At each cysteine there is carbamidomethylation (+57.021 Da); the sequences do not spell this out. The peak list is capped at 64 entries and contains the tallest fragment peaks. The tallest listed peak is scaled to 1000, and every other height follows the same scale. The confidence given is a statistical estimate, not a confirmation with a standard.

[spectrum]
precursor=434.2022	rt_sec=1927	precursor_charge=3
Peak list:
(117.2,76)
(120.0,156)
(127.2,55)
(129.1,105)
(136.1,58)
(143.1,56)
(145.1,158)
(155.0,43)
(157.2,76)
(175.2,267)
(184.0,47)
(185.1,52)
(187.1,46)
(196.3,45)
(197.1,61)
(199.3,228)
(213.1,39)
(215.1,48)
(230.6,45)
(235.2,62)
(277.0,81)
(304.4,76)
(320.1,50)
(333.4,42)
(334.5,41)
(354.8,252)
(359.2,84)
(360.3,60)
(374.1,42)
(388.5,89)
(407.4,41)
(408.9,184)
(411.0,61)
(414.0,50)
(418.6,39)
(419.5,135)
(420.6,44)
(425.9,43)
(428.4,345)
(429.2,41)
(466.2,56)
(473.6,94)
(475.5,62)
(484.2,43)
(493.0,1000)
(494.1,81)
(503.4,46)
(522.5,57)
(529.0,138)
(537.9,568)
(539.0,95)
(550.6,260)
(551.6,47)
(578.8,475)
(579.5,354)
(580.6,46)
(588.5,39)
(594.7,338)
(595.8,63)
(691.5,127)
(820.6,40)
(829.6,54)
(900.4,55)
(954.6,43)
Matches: {"GSGDFETFRER": 0.99}
Mods: none | Molecular formula: C55H81N17O20 | Monoisotopic mass: 1299.5844 Da | Error: +0.3 ppm | Explained intensity: 43% | Neutral mass: 1299.585 Da
Peaks accounted for:
a2: 117.2
imm. F: 120.0
b2: 145.1
y1-H2O: 157.2
y1: 175.2
y5^2: 354.8
y6^2: 419.5
precursor-H2O^3: 428.4
y7^2: 493.0
y8^2: 550.6
y9^2: 578.8
y5-NH3: 691.5

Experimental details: The sample is from Methylorubrum extorquens PA1. Experimental condition: strain: PA1; material: bacterial cells. Enzymatic digestion was performed using trypsin. Recorded with HCD fragmentation (instrument: Orbitrap Fusion). Fragment masses are of low resolution, good to about 0.5 m/z.